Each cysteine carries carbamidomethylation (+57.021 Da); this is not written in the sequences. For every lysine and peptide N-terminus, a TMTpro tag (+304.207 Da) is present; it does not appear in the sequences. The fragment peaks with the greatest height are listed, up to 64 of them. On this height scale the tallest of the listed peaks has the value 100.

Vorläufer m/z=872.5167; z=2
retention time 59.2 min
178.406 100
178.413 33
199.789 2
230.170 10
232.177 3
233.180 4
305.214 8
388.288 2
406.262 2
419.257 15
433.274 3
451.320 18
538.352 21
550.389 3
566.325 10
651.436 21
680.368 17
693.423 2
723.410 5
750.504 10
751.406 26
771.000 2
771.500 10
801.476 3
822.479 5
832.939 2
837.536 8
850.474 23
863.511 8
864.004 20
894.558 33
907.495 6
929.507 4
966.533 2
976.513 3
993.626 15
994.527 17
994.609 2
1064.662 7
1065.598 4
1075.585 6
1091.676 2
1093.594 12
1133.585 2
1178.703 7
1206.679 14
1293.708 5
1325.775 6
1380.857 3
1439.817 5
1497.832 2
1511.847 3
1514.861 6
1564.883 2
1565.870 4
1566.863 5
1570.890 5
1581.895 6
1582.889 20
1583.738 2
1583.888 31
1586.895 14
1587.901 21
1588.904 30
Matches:
- NFNAVGSVLSK | near certain
Mods: only the fixed ones
Mass error: +0.7 ppm
Source protein: Vacuolar protein sorting-associated protein 33A (VPS33A, Q96AX1)
Neutral mass: 1743.019 Da
Stretches of unproven order: none
Annotated peaks: 305.214 -> tag ion, 419.257 -> b1, 451.320 -> y1, 538.352 -> y2, 566.325 -> b2, 651.436 -> y3, 680.368 -> b3, 723.410 -> a4, 750.504 -> y4, 751.406 -> b4, 822.479 -> a5, 837.536 -> y5, 850.474 -> b5, 863.511 -> p-H2O++, 864.004 -> p-NH3++, 894.558 -> y6, 907.495 -> b6, 966.533 -> a7, 976.513 -> b7-H2O, 993.626 -> y7, 994.527 -> b7, 1064.662 -> y8, 1065.598 -> a8, 1075.585 -> b8-H2O, 1093.594 -> b8, 1178.703 -> y9, 1206.679 -> b9, 1293.708 -> b10, 1325.775 -> y10

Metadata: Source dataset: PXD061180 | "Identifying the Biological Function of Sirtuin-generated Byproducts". Biological source: Homo sapiens. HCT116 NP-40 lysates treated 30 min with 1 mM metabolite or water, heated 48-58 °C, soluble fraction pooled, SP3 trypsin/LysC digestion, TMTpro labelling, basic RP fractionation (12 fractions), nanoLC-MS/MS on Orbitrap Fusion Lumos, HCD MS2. The proteins were cleaved with trypsin. MS2 spectra: HCD, acquired on Orbitrap Fusion Lumos.